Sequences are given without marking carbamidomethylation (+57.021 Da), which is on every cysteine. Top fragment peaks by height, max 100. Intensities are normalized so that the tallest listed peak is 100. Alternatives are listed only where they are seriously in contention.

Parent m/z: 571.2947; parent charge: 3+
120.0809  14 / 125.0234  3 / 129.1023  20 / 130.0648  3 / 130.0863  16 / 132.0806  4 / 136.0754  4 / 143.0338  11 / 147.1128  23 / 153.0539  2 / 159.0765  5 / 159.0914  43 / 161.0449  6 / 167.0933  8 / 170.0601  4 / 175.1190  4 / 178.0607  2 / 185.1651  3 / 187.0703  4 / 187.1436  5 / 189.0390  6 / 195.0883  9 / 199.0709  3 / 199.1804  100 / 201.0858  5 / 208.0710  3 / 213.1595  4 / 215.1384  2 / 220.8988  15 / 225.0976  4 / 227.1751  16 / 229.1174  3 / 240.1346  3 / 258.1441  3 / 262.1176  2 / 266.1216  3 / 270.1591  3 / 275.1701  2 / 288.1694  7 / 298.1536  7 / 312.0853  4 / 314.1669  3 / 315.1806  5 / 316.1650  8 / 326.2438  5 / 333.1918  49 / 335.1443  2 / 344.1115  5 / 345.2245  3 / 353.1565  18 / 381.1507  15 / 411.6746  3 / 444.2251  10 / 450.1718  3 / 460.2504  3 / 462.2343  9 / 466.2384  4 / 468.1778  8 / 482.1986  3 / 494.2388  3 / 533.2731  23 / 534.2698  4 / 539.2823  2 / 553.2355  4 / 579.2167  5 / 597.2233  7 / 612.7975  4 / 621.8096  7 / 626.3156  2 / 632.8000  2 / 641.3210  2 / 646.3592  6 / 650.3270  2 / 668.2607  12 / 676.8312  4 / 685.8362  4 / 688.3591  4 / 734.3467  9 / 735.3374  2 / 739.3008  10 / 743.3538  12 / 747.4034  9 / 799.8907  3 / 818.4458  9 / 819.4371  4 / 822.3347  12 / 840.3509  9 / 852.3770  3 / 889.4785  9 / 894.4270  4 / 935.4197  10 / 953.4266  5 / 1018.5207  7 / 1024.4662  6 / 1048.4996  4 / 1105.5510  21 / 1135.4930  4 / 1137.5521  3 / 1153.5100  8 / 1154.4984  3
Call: LIDAGHSEAATIAEWK - secure, 99%
Formula: C76H118N20O25; Explained intensity: 63%; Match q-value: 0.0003; Neutral mass: 1710.862 Da; Order not fixed by the main ion series: none
Labelled peaks:
m/z 199.1804: a2
m/z 333.1918: y2
m/z 159.0914: Imm-W
m/z 533.2731: y4
m/z 147.1128: y1
m/z 1105.5510: y10
m/z 129.1023: y1-H2O
m/z 353.1565: internal-AGHS
m/z 227.1751: b2
m/z 130.0863: y1-NH3
m/z 381.1507: internal-DAGH
m/z 743.3538: y14 2+
m/z 444.2251: y3-H2O
m/z 747.4034: y6
m/z 818.4458: y7
m/z 462.2343: y3
m/z 734.3467: y14-H2O 2+
m/z 889.4785: y8
m/z 195.0883: internal-GH
m/z 167.0933: internal-GH-CO
m/z 316.1650: y2-NH3
m/z 1018.5207: y9
m/z 621.8096: y11 2+
m/z 646.3592: y5
m/z 315.1806: y2-H2O
m/z 201.0858: internal-EA
m/z 159.0765: internal-DA-CO
m/z 187.1436: internal-TI-CO
m/z 612.7975: y11-H2O 2+
m/z 685.8362: y13 2+
m/z 225.0976: internal-HS
m/z 676.8312: y13-H2O 2+
m/z 1048.4996: b11-H2O
m/z 187.0703: internal-DA
m/z 894.4270: b9
m/z 799.8907: y15 2+
m/z 229.1174: internal-ID
m/z 641.3210: y12-H2O 2+
m/z 650.3270: y12 2+
m/z 215.1384: internal-TI

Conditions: Protease used: trypsin. For these measurements the instrument was Q Exactive HF and fragmentation was done by HCD.